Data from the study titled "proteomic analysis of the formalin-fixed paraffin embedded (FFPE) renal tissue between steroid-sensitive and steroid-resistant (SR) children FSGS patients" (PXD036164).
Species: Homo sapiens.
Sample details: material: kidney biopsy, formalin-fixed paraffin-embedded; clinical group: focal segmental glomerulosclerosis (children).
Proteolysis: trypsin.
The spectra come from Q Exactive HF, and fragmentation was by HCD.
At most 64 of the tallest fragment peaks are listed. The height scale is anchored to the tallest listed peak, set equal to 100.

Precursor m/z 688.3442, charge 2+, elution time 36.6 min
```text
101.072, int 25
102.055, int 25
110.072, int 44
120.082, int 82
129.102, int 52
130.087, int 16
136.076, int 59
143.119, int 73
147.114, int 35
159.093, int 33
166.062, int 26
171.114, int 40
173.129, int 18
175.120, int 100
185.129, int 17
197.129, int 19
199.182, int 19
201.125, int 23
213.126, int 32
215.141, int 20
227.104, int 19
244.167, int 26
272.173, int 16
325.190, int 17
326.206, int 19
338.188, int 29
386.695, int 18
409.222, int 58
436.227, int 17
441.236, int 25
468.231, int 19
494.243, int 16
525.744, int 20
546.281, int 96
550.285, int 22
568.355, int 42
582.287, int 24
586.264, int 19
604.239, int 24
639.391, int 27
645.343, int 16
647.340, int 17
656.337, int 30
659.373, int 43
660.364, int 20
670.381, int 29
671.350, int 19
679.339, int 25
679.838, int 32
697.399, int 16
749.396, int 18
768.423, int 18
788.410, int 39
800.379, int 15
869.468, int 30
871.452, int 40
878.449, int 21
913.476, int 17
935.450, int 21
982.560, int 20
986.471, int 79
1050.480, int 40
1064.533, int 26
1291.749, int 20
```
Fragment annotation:
m/z 175.120: y1
m/z 338.188: y2
m/z 409.222: y3
m/z 546.281: y4
m/z 659.373: y5
m/z 788.410: y6
m/z 935.450: y7
m/z 468.231: y7 2+
m/z 1050.480: y8
m/z 525.744: y8 2+
m/z 582.287: y9 2+
m/z 213.126: b2
m/z 326.206: b3
m/z 441.236: b4
m/z 871.452: y7-CH4SO
m/z 436.227: y7-CH4SO 2+
m/z 550.285: y9-CH4SO 2+
m/z 185.129: a2
m/z 679.339: precursor-H2O 2+
m/z 679.838: precursor-NH3 2+
m/z 102.055: imm E
m/z 110.072: imm H
m/z 136.076: imm Y
Possible peptides: {"[Formyl]-LALDM[Oxidation]EIHAYR": 0.90}
PTMs: formylation on the N-terminus and oxidation on M5; Elemental formula: C60H94N16O19S; Explained intensity: 43%; Backbone bonds with an ion: 9 of 10; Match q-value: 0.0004; Protein's organism: Homo sapiens; Measured neutral mass: 1374.674 Da